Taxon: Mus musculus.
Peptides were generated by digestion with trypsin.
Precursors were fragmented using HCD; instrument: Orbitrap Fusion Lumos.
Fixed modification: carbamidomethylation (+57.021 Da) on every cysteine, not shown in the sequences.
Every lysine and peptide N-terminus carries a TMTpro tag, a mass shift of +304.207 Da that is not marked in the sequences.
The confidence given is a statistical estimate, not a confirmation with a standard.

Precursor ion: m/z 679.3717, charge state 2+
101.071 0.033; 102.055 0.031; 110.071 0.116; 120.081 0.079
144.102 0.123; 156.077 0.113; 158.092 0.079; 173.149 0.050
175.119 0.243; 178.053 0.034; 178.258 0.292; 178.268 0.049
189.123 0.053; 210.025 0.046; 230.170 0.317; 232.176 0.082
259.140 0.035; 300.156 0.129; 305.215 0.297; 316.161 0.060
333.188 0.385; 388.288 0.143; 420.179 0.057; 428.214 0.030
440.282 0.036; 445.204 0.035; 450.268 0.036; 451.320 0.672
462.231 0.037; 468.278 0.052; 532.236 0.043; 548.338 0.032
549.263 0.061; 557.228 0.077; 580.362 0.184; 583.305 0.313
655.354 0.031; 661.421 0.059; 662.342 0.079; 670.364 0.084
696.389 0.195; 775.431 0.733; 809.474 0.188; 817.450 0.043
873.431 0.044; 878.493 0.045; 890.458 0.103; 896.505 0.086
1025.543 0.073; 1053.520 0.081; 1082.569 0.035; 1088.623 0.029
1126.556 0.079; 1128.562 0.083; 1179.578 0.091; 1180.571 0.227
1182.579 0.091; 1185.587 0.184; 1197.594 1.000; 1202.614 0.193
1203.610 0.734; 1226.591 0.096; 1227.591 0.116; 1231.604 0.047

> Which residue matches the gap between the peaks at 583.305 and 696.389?
The separation is 113.084, consistent with leucine or isoleucine (L/I) at residue mass 113.084.

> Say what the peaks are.
775.431,y7
333.188,y3
583.305,b2
305.215,intact tag
175.119,y1
696.389,b3
809.474,b4
890.458,y8
896.505,b5
670.364,parent-H2O++
158.092,y1-NH3
662.342,y6
1025.543,b6
549.263,y5
316.161,y3-NH3
468.278,b1
878.493,b5-H2O
873.431,y8-NH3
532.236,y5-NH3
462.231,y4
440.282,a1
259.140,y2-NH3
445.204,y4-NH3
1082.569,b7
102.055,immonium E

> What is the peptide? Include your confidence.
YDLLSEGTR
Probability correct: 99%
Competing matches: none

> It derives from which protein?
Obscurin (Obscn, A2AAJ9), residues 3304 to 3312.

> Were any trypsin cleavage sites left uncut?
None.

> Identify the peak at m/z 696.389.
That's b3 at m/z 696.389, in other words the first 3 residues (YDL), charge 1+.

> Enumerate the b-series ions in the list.
b1, b2, b3, b4, b5, b6 and b7.